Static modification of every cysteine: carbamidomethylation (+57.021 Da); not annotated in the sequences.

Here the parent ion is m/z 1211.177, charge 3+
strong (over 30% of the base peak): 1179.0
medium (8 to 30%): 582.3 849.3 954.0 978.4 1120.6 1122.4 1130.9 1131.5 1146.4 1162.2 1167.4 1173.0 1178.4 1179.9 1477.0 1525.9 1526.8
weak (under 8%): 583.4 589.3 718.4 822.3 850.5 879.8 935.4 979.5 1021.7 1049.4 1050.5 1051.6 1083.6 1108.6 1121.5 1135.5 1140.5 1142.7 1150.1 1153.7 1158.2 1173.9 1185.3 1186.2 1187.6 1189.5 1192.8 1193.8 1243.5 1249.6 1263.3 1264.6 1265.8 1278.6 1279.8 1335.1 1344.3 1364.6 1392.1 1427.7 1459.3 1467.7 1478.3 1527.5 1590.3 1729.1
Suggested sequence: KLGGLLPAGGENGPEAT[Phospho]DVS[Phospho]DEDEAAEMEDEAVR
Certainty: 99%
Modifications: phosphorylation on T17 and phosphorylation on S20
Matched intensity: 26%
Bond coverage: 10 of 33
Observed mass: 3630.509 Da
Order not shown by the fragments: K1-L6, A8-E22, D23-E24, D30-V33
Matched peaks: y5 (589.3), y6 (718.4), y7 (849.3), y8 (978.4), y9 (1049.4), y10 (1120.6), y12 (1364.6), y27++ (1477.0), y28++ (1525.9), b6 (582.3), b27++ (1392.1), b33++ (1729.1), b26-H3PO4++ (1278.6), p-H3PO4+++ (1178.4), b6 isotope (583.4), y7 isotope (850.5), y8 isotope (979.5), y9 isotope (1050.5)

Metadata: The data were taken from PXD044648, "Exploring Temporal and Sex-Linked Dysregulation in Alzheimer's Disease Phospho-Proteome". Sample: Mus musculus. Sample details: material: hippocampus; time: 9 months of age; extract: TiO2-enriched phosphopeptides. The sample was digested using trypsin. The peptide ions were fragmented by CID; the mass spectrometer was LTQ Orbitrap Elite. Fragment tolerance: 0.5 m/z.